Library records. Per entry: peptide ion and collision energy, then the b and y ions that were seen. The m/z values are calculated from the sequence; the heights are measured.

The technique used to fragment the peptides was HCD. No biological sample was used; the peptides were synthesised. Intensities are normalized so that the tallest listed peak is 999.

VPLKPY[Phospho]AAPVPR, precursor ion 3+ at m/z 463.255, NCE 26
197.128 88 b2
234.650 338 y4++
270.169 15 y5++
272.172 176 y2
371.240 29 y3
389.699 44 b6++
425.217 59 b7++
460.736 59 b8++
468.293 631 y4
475.728 426 y8++
539.330 44 y5
539.776 220 y9++
596.318 176 y10++
644.844 999 y11++
849.427 88 b7
920.464 88 b8
950.450 367 y8

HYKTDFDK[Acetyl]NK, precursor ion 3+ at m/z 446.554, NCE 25
147.113 180 y1
215.116 20 b3++
261.156 140 y2
265.640 90 b4++
301.130 260 b2
323.153 999 b5++
347.182 120 y5++
396.687 230 b6++
404.695 20 y6++
429.224 120 b3
431.261 450 y3
454.201 460 b7++
519.267 140 y8++
530.272 140 b4
539.254 210 b8++
546.288 649 y4
596.275 180 b9++
600.798 569 y9++
645.299 180 b5
693.357 729 y5
792.367 30 b6
808.384 160 y6
907.394 80 b7
909.431 180 y7

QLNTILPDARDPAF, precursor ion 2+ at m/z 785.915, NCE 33
166.086 20 y1
242.150 210 b2
334.176 50 y3
356.193 90 b3
396.188 50 y7++
444.714 40 y8++
449.203 10 y4
457.241 140 b4
501.256 10 y9++
570.325 60 b5
605.304 30 y5
676.341 719 y6
683.409 10 b6
791.368 50 y7
888.421 999 y8
1001.505 649 y9
1114.589 190 y10
1215.637 120 y11
1237.654 20 b11
1329.680 200 y12

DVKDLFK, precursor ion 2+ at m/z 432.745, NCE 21
147.113 150 y1
215.103 130 b2
294.181 40 y2
325.697 110 y5++
343.198 20 b3
375.231 999 y6++
407.265 130 y3
458.225 120 b4
522.292 140 y4
571.309 50 b5
650.387 420 y5
718.377 80 b6

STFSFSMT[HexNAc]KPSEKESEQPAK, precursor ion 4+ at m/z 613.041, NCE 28
147.113 80 y1
189.087 999 b2
218.150 30 y2
315.203 370 y3
336.155 110 b3
423.187 140 b4
443.261 90 y4
458.740 60 y8++
615.304 360 y11++
627.303 30 y15+++
657.288 10 b6
659.336 130 y6
676.326 60 y16+++
679.352 130 y12++
705.337 100 y17+++
744.672 30 b18+++
754.360 130 y18+++
788.378 140 y7
831.415 10 y13++
896.935 10 y14++
916.473 50 y8
940.451 70 y15++
1013.986 10 y16++
1229.601 310 y11
1357.696 10 y12

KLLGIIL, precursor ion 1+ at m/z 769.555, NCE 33
242.186 90 b2
245.186 120 y2
355.270 310 b3
412.292 200 b4
525.376 999 b5
528.376 60 y5
638.460 609 b6
641.460 30 y6

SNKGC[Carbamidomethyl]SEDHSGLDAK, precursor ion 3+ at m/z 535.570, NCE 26
147.113 70 y1
202.082 60 b2
218.150 649 y2
330.177 10 b3
364.190 60 y7++
421.704 60 y8++
503.282 40 y5
508.199 50 b9++
551.715 40 b10++
590.314 80 y6
609.756 30 y11++
636.767 20 b12++
638.267 430 y12++
694.281 999 b13++
702.315 190 y13++
729.799 70 b14++
763.304 20 b7
878.331 40 b8

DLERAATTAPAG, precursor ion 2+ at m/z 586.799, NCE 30
147.076 10 y2
244.129 999 y3
315.166 60 y4
416.214 20 y5
465.238 20 b9++
514.262 20 b4
656.336 50 b6
757.384 40 b7
815.437 20 y9
858.432 130 b8
929.469 869 b9